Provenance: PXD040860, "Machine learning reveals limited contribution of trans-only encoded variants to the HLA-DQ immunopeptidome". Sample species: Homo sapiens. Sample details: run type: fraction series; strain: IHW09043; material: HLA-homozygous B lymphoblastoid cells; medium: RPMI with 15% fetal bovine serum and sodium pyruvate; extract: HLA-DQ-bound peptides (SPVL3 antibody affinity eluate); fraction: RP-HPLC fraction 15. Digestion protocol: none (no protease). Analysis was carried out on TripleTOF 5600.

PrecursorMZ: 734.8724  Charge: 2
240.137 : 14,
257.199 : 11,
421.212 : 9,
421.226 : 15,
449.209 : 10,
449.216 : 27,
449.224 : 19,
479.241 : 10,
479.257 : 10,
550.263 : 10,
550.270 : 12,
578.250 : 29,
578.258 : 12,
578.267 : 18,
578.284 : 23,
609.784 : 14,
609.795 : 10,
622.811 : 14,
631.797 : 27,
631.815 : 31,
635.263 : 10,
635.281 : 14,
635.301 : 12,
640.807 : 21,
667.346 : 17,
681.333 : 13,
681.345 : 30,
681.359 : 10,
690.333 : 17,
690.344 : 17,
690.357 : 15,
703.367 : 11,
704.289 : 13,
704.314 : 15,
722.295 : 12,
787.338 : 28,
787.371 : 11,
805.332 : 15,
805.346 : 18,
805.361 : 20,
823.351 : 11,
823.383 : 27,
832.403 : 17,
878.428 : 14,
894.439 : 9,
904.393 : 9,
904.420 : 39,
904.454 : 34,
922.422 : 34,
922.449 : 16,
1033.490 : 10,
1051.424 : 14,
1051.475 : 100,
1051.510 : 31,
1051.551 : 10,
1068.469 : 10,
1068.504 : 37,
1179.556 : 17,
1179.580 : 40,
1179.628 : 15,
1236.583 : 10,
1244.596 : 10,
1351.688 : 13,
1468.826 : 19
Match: (pyro)-QVTHEGSTVEKTVA, confident
Modifications: cyclisation to pyroglutamate on the N-terminus
Elemental formula: C62H101N17O24
Mass error: +6.6 ppm
Matched intensity: 35%
Cleavages seen: 10 of 13
Precursor neutral mass: 1467.730 Da
Order taken from the database: Q1-H4
Assignments: 421.212: a4, 449.216: b4, 550.263: a5, 578.258: b5, 631.797: b12-H2O++, 635.281: b6, 640.807: b12++, 681.333: b13-H2O++, 690.344: b13++, 704.289: b7-H2O, 722.295: b7, 805.346: b8-H2O, 823.351: b8, 894.439: a9, 904.420: b9-H2O, 922.422: b9, 1033.490: b10-H2O, 1051.475: b10, 1179.556: b11